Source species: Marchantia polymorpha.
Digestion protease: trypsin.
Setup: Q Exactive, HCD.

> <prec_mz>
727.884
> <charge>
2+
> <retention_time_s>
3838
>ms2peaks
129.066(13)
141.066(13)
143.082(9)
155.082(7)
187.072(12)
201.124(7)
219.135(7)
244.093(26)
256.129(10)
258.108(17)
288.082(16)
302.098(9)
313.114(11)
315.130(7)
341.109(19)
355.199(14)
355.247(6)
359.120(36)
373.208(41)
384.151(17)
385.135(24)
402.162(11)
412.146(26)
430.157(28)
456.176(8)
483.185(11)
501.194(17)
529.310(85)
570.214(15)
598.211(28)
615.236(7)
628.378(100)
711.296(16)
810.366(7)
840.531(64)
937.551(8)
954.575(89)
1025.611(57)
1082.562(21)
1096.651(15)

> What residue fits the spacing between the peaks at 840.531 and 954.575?
For a gap of 114.044, the match is asparagine (N), with residue mass 114.043.

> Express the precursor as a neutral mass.
1453.753 Da, obtained as 2 × (m/z − 1.00728).

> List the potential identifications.
AGDDAANLVVRPGTV 0.99

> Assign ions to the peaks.
b2	129.066
AA internal	143.082
PG internal	155.082
DA internal	187.072
y2-H2O	201.124
y2	219.135
b3	244.093
PGT internal	256.129
DAA internal	258.108
GDD internal	288.082
DDA internal	302.098
b4-H2O	341.109
y4-H2O	355.199
VVR internal	355.247
b4	359.120
y4	373.208
a5	402.162
b5-H2O	412.146
b5	430.157
b6-H2O	483.185
b6	501.194
y5	529.310
b7-NH3	598.211
b7	615.236
y6	628.378
b8-NH3	711.296
b9-NH3	810.366
y8	840.531
y9-NH3	937.551
y9	954.575
y10	1025.611
b11	1082.562
y11	1096.651

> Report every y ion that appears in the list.
y2, y4, y5, y6, y8, y9, y10 and y11.